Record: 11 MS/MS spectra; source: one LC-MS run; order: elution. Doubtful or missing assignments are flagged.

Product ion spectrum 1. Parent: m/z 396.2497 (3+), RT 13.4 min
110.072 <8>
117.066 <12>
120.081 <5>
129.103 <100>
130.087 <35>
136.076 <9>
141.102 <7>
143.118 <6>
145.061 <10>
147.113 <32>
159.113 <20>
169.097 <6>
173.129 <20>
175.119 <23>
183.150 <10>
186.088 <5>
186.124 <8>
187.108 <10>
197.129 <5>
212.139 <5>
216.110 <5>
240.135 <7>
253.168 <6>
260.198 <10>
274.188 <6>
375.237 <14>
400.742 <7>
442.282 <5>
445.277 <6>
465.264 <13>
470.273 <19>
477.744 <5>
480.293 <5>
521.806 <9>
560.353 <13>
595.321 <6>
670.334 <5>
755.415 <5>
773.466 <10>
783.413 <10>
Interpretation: KVSVNVK[+57.0215]TVR
How sure: weak, 40%
Neutral mass: 1185.727 Da
Peak labels:
175.12,y1
274.19,y2
375.24,y3
560.35,y4
773.47,y6

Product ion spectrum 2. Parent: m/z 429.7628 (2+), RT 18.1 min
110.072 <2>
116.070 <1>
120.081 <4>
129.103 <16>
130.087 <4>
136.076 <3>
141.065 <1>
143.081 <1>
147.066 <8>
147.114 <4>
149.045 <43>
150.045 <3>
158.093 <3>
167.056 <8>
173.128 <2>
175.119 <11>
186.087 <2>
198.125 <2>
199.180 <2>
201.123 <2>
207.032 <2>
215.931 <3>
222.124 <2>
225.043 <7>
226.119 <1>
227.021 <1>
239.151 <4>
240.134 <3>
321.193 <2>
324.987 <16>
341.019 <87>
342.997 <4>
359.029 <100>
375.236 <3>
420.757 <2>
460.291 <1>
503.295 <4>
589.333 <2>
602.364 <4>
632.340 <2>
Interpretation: QKVQSLR
How sure: strong, 85%
From protein: Caveolae-associated protein 3 (CAVIN3, Q969G5)
Neutral mass: 857.511 Da
Peak labels:
175.12,y1
375.24,y3
503.30,y4
602.36,y5
158.09,y1-17
239.15,b2-18
240.13,b2-17
420.76,prec-18^2

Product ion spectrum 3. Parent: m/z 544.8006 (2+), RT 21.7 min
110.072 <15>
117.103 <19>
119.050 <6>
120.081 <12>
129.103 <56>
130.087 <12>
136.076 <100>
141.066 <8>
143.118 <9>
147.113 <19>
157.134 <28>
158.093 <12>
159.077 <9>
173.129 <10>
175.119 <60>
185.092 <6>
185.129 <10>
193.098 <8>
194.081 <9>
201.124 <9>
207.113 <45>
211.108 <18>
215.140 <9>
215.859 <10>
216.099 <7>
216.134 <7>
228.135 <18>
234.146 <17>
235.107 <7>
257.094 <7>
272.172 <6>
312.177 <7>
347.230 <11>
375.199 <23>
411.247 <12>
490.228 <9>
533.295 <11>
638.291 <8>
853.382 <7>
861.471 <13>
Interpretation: VQSIQGELSK
How sure: very strong, 99%
From protein: Caveolae-associated protein 1 (CAVIN1, Q6NZI2)
Neutral mass: 1087.587 Da
Peak labels:
147.11,y1
234.15,y2
347.23,y3
533.30,y5
861.47,y8
228.14,b2
129.10,y1-18
130.09,y1-17
216.13,y2-18
211.11,b2-17

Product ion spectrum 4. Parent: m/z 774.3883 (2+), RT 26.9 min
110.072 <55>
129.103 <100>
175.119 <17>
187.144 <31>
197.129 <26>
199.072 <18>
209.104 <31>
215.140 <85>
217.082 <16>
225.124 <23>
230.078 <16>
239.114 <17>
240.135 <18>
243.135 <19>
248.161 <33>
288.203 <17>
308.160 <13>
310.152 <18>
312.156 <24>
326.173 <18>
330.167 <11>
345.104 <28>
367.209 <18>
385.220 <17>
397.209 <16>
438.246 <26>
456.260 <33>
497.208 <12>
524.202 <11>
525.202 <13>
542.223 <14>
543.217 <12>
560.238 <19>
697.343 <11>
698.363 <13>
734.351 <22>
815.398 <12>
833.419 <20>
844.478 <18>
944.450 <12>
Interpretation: ELSEKQVYDAHTK
How sure: very strong, 99%
From protein: Caveolin-1 (CAV1, Q03135)
Neutral mass: 1546.762 Da
Peak labels:
248.16,y2
385.22,y3
456.26,y4
734.35,y6
833.42,y7
243.14,b2
330.17,b3
129.10,y1-18
367.21,y3-18
438.25,y4-18
944.45,y8-17
225.12,b2-18
312.16,b3-18
215.14,a2
199.07,internal SE-18
209.10,internal AH
217.08,internal SE
239.11,internal HT
310.15,internal AHT
110.07,H immonium

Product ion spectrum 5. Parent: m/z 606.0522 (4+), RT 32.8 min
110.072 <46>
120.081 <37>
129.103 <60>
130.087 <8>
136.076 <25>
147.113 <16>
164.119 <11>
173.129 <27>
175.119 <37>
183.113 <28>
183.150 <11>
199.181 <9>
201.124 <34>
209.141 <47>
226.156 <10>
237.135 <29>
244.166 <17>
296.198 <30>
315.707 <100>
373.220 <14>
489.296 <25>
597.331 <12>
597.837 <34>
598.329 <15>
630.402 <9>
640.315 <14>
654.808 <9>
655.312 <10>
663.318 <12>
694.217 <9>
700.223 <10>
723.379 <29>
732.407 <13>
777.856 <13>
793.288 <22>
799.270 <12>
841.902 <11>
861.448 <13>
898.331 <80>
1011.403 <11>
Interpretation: no confident match
Neutral mass: 2420.180 Da

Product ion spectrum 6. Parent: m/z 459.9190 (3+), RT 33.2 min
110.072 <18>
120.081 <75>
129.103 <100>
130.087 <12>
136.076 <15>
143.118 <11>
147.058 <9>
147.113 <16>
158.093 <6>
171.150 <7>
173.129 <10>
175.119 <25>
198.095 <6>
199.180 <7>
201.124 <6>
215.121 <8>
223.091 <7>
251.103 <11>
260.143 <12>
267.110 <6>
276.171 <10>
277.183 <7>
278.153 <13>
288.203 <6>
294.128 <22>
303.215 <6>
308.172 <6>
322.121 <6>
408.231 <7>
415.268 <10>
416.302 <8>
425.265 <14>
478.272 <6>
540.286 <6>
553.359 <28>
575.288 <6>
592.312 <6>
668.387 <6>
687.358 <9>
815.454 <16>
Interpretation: IC[+71.0371]FKFDHLRK
How sure: moderate, 70%
Neutral mass: 1376.735 Da
Peak labels:
147.11,y1
303.22,y2
416.30,y3
553.36,y4
277.18,y4^2
668.39,y5
815.45,y6
408.23,y6^2
129.10,y1-18
130.09,y1-17
260.14,a2
110.07,H immonium
120.08,F immonium

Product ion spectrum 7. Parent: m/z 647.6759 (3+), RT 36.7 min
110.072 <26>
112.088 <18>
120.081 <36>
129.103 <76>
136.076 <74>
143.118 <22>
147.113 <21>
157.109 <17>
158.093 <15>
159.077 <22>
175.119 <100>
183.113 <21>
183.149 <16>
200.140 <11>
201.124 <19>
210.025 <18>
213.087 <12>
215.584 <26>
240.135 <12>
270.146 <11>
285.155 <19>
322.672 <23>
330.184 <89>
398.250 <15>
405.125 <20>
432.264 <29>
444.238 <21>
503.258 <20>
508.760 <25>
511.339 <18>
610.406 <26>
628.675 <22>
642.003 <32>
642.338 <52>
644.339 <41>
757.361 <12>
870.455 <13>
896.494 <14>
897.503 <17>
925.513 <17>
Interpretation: RIQLVE[+57.0215]EELDRAQER
How sure: very weak, 35%
Competing matches: RIQLVEE[+57.0215]ELDRAQER - very weak, 35%
Neutral mass: 1940.006 Da
Peak labels, assuming the first:
175.12,y1
503.26,y4
330.18,y5^2
444.24,y7^2
508.76,y8^2
398.25,b3
511.34,b4
610.41,b5
925.51,b7
157.11,y1-18
158.09,y1-17
642.34,y5-17
757.36,y6-17
870.46,y7-17
642.00,prec-17^3
112.09,R-17 immonium

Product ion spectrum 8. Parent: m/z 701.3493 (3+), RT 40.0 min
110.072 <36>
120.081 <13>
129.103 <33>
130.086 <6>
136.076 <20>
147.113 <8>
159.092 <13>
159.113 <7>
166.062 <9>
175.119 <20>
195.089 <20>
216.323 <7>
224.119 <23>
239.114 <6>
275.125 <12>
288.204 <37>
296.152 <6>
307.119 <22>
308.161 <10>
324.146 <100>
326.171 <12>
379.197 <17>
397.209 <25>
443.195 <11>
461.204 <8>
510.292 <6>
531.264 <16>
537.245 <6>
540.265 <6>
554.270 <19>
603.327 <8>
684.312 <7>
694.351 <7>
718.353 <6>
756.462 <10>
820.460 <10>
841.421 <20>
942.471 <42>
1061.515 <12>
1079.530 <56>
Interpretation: QRPGDPPFQITFN[+0.9840]GRENK
How sure: moderate, 80%
Competing matches: QRPGDPPFQITFNGREN[+0.9840]K - very weak, 5%
From protein: Prolyl endopeptidase FAP (FAP, Q12884)
Neutral mass: 2101.026 Da
Peak labels, assuming the first:
147.11,y1
603.33,y5
718.35,y6
554.27,b5
129.10,y1-18
130.09,y1-17
537.25,b5-17
120.08,F immonium

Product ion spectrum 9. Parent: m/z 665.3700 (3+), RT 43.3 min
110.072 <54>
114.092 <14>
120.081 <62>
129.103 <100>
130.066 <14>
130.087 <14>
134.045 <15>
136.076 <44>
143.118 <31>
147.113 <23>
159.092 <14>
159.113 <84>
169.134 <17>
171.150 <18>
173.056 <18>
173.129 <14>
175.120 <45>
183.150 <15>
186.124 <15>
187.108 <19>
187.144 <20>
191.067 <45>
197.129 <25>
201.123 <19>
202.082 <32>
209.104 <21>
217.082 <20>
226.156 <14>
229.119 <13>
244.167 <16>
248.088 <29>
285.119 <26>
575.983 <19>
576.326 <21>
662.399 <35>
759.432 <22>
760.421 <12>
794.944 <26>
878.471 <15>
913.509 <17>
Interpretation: VPAHAVVVRADTDGGLIFR picked at isotope +1
How sure: strong, 90%
From protein: Melanotransferrin (MELTF, P08582)
Neutral mass: 1993.088 Da (M+1 peak)
Peak labels:
175.12,y1
662.40,y6
878.47,y8
759.43,y14^2
794.94,y15^2
575.98,y16^3
197.13,b2
169.13,a2
110.07,H immonium
120.08,F immonium

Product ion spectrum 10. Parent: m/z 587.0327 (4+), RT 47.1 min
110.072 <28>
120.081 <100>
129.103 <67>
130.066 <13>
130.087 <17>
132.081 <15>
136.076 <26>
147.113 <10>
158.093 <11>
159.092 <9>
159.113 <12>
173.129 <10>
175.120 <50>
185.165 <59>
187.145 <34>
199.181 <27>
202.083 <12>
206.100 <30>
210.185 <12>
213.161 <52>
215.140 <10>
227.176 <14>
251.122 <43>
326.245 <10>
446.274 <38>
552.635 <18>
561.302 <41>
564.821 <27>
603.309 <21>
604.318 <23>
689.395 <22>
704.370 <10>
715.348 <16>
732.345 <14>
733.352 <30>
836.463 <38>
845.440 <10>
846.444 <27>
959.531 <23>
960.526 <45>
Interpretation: MFDSSNYHGQDLLFKDATVR picked at isotope +1
How sure: strong, 90%
From protein: Melanotransferrin (MELTF, P08582)
Neutral mass: 2344.102 Da (M+1 peak)
Peak labels:
175.12,y1
446.27,y4
561.30,y5
689.40,y6
836.46,y7
158.09,y1-17
251.12,a2
110.07,H immonium
120.08,F immonium
136.08,Y immonium

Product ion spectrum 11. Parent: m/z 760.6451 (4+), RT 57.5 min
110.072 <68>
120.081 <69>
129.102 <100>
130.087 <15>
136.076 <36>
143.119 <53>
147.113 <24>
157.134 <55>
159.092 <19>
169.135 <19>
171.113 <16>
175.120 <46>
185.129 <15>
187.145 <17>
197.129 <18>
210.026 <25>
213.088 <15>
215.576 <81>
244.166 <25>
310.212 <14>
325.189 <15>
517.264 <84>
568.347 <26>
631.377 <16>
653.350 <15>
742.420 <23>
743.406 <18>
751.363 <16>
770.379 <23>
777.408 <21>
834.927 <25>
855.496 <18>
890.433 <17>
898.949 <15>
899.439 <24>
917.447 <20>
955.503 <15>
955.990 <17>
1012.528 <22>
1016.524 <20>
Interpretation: DRVGVQDFVLLEN[+0.9840]FTSEAAFIENLRR
How sure: strong, 85%
From protein: Unconventional myosin-Ic (MYO1C, O00159)
Neutral mass: 3038.551 Da
Peak labels:
175.12,y1
653.35,y11^2
777.41,y13^2
834.93,y14^2
899.44,y15^2
955.99,y16^2
1012.53,y17^2
770.38,b7
917.45,b8
1016.52,b9
890.43,y15-18^2
120.08,F immonium

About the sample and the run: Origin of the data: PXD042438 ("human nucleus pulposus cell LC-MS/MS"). Biological source: Homo sapiens. Proteins were digested with trypsin. How were the spectra acquired? On Q Exactive, using HCD.